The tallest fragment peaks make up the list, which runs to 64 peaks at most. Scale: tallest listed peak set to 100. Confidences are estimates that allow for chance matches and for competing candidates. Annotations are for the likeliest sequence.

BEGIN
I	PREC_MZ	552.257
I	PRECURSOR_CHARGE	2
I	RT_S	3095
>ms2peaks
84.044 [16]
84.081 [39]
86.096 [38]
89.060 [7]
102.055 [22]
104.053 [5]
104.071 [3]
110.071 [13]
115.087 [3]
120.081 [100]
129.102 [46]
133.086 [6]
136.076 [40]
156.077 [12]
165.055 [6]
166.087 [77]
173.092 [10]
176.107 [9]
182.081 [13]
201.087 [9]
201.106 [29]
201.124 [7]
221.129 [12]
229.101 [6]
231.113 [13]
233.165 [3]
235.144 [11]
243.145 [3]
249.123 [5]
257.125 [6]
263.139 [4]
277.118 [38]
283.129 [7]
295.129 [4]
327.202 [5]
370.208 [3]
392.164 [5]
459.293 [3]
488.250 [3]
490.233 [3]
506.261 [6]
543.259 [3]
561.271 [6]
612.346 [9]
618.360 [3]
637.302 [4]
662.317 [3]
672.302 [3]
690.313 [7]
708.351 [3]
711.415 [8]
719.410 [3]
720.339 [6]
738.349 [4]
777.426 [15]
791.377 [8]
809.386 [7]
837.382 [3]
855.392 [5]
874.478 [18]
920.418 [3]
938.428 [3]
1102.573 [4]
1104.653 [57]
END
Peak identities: 120.081 -> imm. F, 166.087 -> y1, 84.081 -> imm. K-NH3, 277.118 -> y2-H2O, 102.055 -> imm. E, 84.044 -> imm. E-H2O, 231.113 -> b2-H2O, 221.129 -> a2, 791.377 -> b7-H2O, 809.386 -> b7, 720.339 -> b6-H2O, 506.261 -> b4, 249.123 -> b2, 104.053 -> imm. M, 855.392 -> y7, 637.302 -> b5, 738.349 -> b6, 295.129 -> y2, 837.382 -> y7-H2O, 920.418 -> b8-H2O, 938.428 -> b8, 488.250 -> b4-H2O, 490.233 -> int(TKEM)
Best candidate: FTKEMTAEF
Estimated confidence: very high, 99%
Alternatives: none
Modifications: none
Elemental formula: C50H74N10O16S
Calculated mass: 1102.5005 Da
Matched intensity: 46%
Cleavages seen: 6 of 8
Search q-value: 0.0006
From protein: Transformation/transcription domain-associated protein (TRRAP, Q9Y4A5)
Position in protein: 3113-3121
Taxon: Homo sapiens

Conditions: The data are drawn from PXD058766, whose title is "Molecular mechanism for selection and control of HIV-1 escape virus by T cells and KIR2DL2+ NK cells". Species in the dataset: Homo sapiens and Human immunodeficiency virus 1. Proteolytic digestion was not part of the sample preparation. MS/MS acquired on Q Exactive HF.